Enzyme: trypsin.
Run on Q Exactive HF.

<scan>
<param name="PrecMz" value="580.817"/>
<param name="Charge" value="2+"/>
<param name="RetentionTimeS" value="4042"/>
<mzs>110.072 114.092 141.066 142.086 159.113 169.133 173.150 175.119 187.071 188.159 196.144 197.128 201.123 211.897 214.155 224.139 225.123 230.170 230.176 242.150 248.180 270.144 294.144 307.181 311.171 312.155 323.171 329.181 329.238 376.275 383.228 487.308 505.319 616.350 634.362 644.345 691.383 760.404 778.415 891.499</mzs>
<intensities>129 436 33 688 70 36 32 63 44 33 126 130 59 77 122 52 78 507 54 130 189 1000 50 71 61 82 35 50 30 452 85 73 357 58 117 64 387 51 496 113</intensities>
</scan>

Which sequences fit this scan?
[Acetyl]-VQLSGEEK[TMT6plex]
Confidence: 99%

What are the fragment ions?
270.144 → b2+
142.086 → b1+
230.170 → whole tag
778.415 → y5+
376.275 → y1+
114.092 → a1+
691.383 → y4+
505.319 → y2+
242.150 → a2+
634.362 → y3+
891.499 → y6+
383.228 → b3+
487.308 → y2-H2O+
311.171 → int. QLS-H2O
201.123 → int. LS
616.350 → y3-H2O+
760.404 → y5-H2O+
329.181 → int. QLS
187.071 → int. GE

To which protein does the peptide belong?
Hemoglobin subunit beta (HBB, P02062), residues 1 to 8; it is shared, with other genes numbering 1.